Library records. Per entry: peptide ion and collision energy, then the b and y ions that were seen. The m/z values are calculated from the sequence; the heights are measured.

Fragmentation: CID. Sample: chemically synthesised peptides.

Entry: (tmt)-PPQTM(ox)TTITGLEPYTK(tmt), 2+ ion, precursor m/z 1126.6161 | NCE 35
376.276;8.0% y1 / 477.323;11.0% y2 / 552.334;4.0% b3 /
569.321;1.0% y8^2 / 625.863;2.0% y9^2 / 640.387;3.0% y3 /
653.382;6.0% b4 / 737.440;100.0% y4 / 800.417;2.0% b5 /
866.482;15.0% y5 / 901.465;2.0% b6 / 979.566;8.0% y6 /
1002.513;6.0% b7 / 1036.588;19.0% y7 / 1137.635;20.0% y8 /
1216.645;7.0% b9 / 1250.719;7.0% y9 / 1273.666;3.0% b10 /
1351.767;7.0% y10 / 1386.750;11.0% b11 / 1452.815;29.0% y11 /
1515.793;36.0% b12 / 1599.850;2.0% y12 / 1700.898;2.0% y13 /
1775.909;3.0% b14 / 1876.956;2.0% b15 / 1926.009;3.0% y15

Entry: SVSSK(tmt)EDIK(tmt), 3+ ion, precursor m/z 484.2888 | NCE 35
187.108;16.2% b2 / 245.184;1.4% y2^2 / 274.140;5.4% b3 /
302.697;1.4% y3^2 / 359.718;9.5% b5^2 / 361.172;1.4% b4 /
367.218;5.4% y4^2 / 376.276;93.2% y1 / 424.240;16.2% b6^2 /
489.360;20.3% y2 / 538.295;24.3% b8^2 / 545.847;12.2% y5^2 /
589.363;28.4% y6^2 / 604.387;27.0% y3 / 632.879;100.0% y7^2 /
718.430;4.1% b5 / 733.429;24.3% y4

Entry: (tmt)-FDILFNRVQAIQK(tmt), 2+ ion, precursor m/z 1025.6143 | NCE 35
376.276;37.8% y1 / 377.239;6.7% b1 / 458.295;15.6% y6^2 /
492.266;24.4% b2 / 504.334;11.1% y2 / 536.345;2.2% y7^2 /
605.350;13.3% b3 / 617.418;8.9% y3 / 617.861;2.2% b8^2 /
666.901;2.2% y9^2 / 688.456;11.1% y4 / 717.409;8.9% b10^2 /
718.434;13.3% b4 / 723.443;4.4% y10^2 / 773.951;2.2% b11^2 /
779.985;100.0% y11^2 / 816.514;6.7% y5 / 837.499;17.8% y12^2 /
865.502;4.4% b5 / 915.582;8.9% y6 / 979.545;8.9% b6 /
1071.684;4.4% y7 / 1135.646;6.7% b7 / 1185.727;6.7% y8 /
1234.715;4.4% b8 / 1332.795;8.9% y9 / 1362.773;6.7% b9 /
1433.810;4.4% b10 / 1445.879;6.7% y10 / 1546.894;11.1% b11 /
1558.963;11.1% y11 / 1673.990;4.4% y12 / 1674.953;20.0% b12

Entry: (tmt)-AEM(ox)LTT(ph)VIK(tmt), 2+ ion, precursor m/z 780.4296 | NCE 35
301.207;6.0% b1 / 376.276;48.0% y1 / 430.250;16.0% b2 /
489.360;41.0% y2 / 577.285;8.0% b3 / 588.428;78.0% y3 /
690.369;100.0% b4 / 769.442;4.0% y4 / 791.417;8.0% b5 /
870.490;7.0% y5 / 972.431;1.0% b6 / 983.574;5.0% y6 /
1071.500;4.0% b7 / 1130.609;7.0% y7 / 1184.583;29.0% b8 /
1259.652;1.0% y8

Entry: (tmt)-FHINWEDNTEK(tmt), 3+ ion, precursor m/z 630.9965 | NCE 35
314.194;1.2% b3^2 / 371.216;20.9% b4^2 / 376.276;34.9% y1 /
377.239;9.3% b1 / 464.256;41.9% b5^2 / 482.743;2.3% y6^2 /
505.318;54.6% y2 / 514.298;29.1% b2 / 528.777;100.0% b6^2 /
575.783;10.5% y7^2 / 586.290;95.4% b7^2 / 606.366;31.4% y3 /
627.382;1.2% b3 / 643.312;40.7% b8^2 / 689.346;4.7% y9^2 /
693.836;45.3% b9^2 / 720.409;26.7% y4 / 741.424;22.1% b4 /
758.357;26.7% b10^2 / 835.436;37.2% y5 / 927.504;4.7% b5 /
964.478;10.5% y6 / 1056.546;4.7% b6 / 1150.558;4.7% y7 /
1171.573;4.7% b7

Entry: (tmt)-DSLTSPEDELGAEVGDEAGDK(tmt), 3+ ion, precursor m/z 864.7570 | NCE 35
345.197;3.7% b1 / 376.276;40.7% y1 / 491.303;25.9% y2 /
510.264;7.4% y8^2 / 545.313;14.8% b3 / 548.324;100.0% y3 /
574.785;3.7% y9^2 / 619.361;63.0% y4 / 638.815;3.7% y11^2 /
646.361;25.9% b4 / 695.357;3.7% y12^2 / 733.393;51.9% b5 /
748.404;22.2% y5 / 817.391;3.7% y14^2 / 920.452;96.3% y7 /
930.439;3.7% y16^2 / 959.488;7.4% b7 / 1019.521;25.9% y8 /
1124.537;7.4% y20^2 / 1148.563;7.4% y9 / 1203.558;22.2% b9 /
1219.600;3.7% y10 / 1276.622;3.7% y11 / 1316.642;33.3% b10 /
1373.663;7.4% b11 / 1444.700;18.5% b12 / 1573.743;18.5% b13 /
1672.812;7.4% b14

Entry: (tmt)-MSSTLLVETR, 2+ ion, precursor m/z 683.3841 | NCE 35
276.167;79.0% y2 / 309.184;2.0% y5^2 / 361.211;17.0% b1 /
365.727;1.0% y6^2 / 405.209;5.0% y3 / 448.243;9.0% b2 /
504.278;7.0% y4 / 535.275;7.0% b3 / 617.362;10.0% y5 /
636.322;14.0% b4 / 730.446;7.0% y6 / 749.406;35.0% b5 /
831.493;7.0% y7 / 862.491;54.0% b6 / 918.525;11.0% y8 /
961.559;42.0% b7 / 1005.557;43.0% y9 / 1090.602;100.0% b8 /
1191.649;9.0% b9

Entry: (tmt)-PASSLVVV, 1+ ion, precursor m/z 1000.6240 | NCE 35
398.260;3.0% b2 / 485.292;8.0% b3 / 572.324;20.0% b4 /
685.408;40.0% b5 / 784.477;99.0% b6 / 883.545;100.0% b7

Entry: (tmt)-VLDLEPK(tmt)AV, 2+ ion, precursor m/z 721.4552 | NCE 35
329.239;19.0% b1 / 442.323;14.0% b2 / 443.284;3.0% y6^2 /
546.381;2.0% y3 / 557.350;96.0% b3 / 627.397;32.0% b7^2 /
643.434;100.0% y4 / 662.916;42.0% b8^2 / 670.434;16.0% b4 /
772.477;15.0% y5 / 799.476;64.0% b5 / 885.561;68.0% y6 /
896.529;1.0% b6 / 1000.588;17.0% y7 / 1113.672;28.0% y8

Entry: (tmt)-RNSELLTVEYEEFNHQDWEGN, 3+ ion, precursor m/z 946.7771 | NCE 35
319.125;1.0% y3 / 358.698;6.0% b4^2 / 386.271;1.0% b1 /
415.240;5.0% b5^2 / 443.178;2.0% y7^2 / 471.782;11.0% b6^2 /
500.314;7.0% b2 / 505.204;6.0% y4 / 522.306;18.0% b7^2 /
571.840;16.0% b8^2 / 573.734;3.0% y9^2 / 587.346;4.0% b3 /
620.231;3.0% y5 / 636.361;43.0% b9^2 / 638.255;3.0% y10^2 /
702.776;7.0% y11^2 / 716.389;13.0% b4 / 717.893;28.0% b10^2 /
748.290;6.0% y6 / 782.414;49.0% b11^2 / 784.308;6.0% y12^2 /
829.473;15.0% b5 / 846.936;41.0% b12^2 / 848.829;8.0% y13^2 /
885.349;20.0% y7 / 898.363;14.0% y14^2 / 920.470;42.0% b13^2 /
977.491;33.0% b14^2 / 999.391;10.0% y8 / 1005.429;2.0% y16^2 /
1043.605;7.0% b7 / 1046.021;35.0% b15^2 / 1061.971;2.0% y17^2 /
1110.050;27.0% b16^2 / 1126.493;2.0% y18^2 / 1142.673;8.0% b8 /
1146.460;10.0% y9 / 1167.564;100.0% b17^2 / 1170.009;5.0% y19^2 /
1260.603;57.0% b18^2 / 1271.716;8.0% b9 / 1275.503;8.0% y10 /
1325.125;49.0% b19^2 / 1353.635;13.0% b20^2 / 1404.545;4.0% y11 /
1434.779;3.0% b10 / 1563.822;2.0% b11 / 1567.608;4.0% y12 /
1692.864;2.0% b12 / 1696.651;3.0% y13 / 1795.719;2.0% y14 /
1896.767;1.0% y15

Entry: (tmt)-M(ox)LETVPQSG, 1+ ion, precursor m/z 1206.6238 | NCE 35
377.206;1.0% b1 / 490.290;2.0% b2 / 619.332;9.0% b3 /
720.380;28.0% b4 / 819.448;100.0% b5 / 1044.560;5.0% b7 /
1131.592;5.0% b8